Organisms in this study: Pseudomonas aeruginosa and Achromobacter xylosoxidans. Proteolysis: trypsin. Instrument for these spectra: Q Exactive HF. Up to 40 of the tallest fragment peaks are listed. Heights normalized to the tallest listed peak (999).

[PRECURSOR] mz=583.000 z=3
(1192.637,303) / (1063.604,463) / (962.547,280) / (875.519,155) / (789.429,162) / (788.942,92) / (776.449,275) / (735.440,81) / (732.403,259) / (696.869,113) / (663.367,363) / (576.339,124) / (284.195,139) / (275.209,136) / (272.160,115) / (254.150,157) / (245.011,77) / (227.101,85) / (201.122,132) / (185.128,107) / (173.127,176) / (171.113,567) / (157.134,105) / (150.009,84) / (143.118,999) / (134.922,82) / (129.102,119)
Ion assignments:
y1-H2O+: 129.102
a2+: 143.118
internal-LA-CO: 157.134
b2+: 171.113
internal-SL-CO: 173.127
internal-LA: 185.128
internal-SL: 201.122
internal-LAS-H2O: 254.150
internal-LAS: 272.160
y2+: 275.209
b3+: 284.195
y5+: 576.339
y6+: 663.367
y14++: 732.403
y7+: 776.449
y15++: 788.942
y8+: 875.519
y9+: 962.547
y10+: 1063.604
y11+: 1192.637
Call: AVLASLETSVLSSVDKK (0.99)
Mods: none | Monoisotopic mass: 1745.9775 Da | Bond coverage: 10 of 16 | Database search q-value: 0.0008 | Measured neutral mass: 1745.978 Da | Residues whose order the peaks leave open: A1-V2, A4-L6, S13-D15